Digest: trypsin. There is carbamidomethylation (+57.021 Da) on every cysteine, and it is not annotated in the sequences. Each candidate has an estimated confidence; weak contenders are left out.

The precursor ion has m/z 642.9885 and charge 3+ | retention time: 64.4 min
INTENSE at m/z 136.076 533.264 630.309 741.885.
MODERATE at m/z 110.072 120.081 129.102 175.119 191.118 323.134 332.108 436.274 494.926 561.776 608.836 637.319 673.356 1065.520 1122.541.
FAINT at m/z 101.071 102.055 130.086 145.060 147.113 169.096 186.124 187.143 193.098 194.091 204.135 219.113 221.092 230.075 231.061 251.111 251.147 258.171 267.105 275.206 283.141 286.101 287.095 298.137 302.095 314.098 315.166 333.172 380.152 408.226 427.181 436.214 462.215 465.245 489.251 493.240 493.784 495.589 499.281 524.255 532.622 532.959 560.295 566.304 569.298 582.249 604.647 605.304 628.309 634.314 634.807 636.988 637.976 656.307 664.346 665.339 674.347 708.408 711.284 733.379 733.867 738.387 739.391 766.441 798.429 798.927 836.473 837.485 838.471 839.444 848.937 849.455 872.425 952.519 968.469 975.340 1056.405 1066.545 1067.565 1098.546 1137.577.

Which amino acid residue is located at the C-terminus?
R, that is, arginine.

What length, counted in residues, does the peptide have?
A total of 16 residues.

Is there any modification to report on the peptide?
No, there is none to report.

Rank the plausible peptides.
1) DDTLHETEDVKEAIRR, probability 0.99

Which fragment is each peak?
y1 175.119, y4²⁺ 258.171, y7²⁺ 436.274, y8²⁺ 493.784, y10²⁺ 608.836, y11²⁺ 673.356, y12²⁺ 741.885, y13²⁺ 798.429, y13³⁺ 532.622, y14²⁺ 848.937, y14³⁺ 566.304, y15³⁺ 604.647, b2 231.061, b3 332.108, b5 582.249, b6 711.284, b9 1056.405, y11-H2O²⁺ 664.346, y12-NH3²⁺ 733.379, b3-H2O 314.098, b4-H2O 427.181, p-H2O³⁺ 636.988, p-NH3³⁺ 637.319, Imm-E 102.055, Imm-H 110.072, y13³⁺ iso1 532.959, y13²⁺ iso1 798.927